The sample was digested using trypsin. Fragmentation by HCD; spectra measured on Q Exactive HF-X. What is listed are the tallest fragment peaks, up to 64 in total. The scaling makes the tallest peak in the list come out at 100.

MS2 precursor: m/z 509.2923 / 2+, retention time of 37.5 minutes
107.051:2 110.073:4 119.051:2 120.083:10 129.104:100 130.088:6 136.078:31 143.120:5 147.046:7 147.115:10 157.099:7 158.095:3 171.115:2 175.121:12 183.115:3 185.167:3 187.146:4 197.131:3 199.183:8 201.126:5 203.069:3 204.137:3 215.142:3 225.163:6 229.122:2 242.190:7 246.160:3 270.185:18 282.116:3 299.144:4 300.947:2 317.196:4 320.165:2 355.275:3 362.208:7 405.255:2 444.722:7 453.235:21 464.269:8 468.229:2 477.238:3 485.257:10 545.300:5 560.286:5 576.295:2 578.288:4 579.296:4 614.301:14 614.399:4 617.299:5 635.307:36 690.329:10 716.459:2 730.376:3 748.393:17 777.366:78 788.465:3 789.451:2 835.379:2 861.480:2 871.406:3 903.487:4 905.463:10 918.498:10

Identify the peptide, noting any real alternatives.
VGLIGTN[Deamidated]GTGK
ID confidence: 99%

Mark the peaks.
a2+ 129.104; y1-NH3+ 130.088; internal GL-CO 143.120; y1+ 147.115; b2+ 157.099; internal GL 171.115; y2+ 204.137; a3+ 242.190; b3+ 270.185; y4+ 362.208; y5+ 477.238; y6+ 578.288; y7-H2O+ 617.299; y7+ 635.307; y8-H2O+ 730.376; y8+ 748.393; y9+ 861.480; y10+ 918.498

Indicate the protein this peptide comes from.
ABC-F family ATP-binding cassette domain-containing protein (MX635_11485, A0AAW8RDE1, Carnobacterium divergens), residues 32 to 42; number of other genes with the same peptide: 2.

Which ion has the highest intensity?
You are looking at a2+ at m/z 129.104, which corresponds to the first 2 residues (VG), charge 1+, minus CO.

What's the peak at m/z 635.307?
The peak at m/z 635.307 is the ion y7+, which here means the last 7 residues (GTNGTGK), charge 1+.

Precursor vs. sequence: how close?
Using the theoretical m/z of 509.2824, one obtains an error of +19.5 ppm.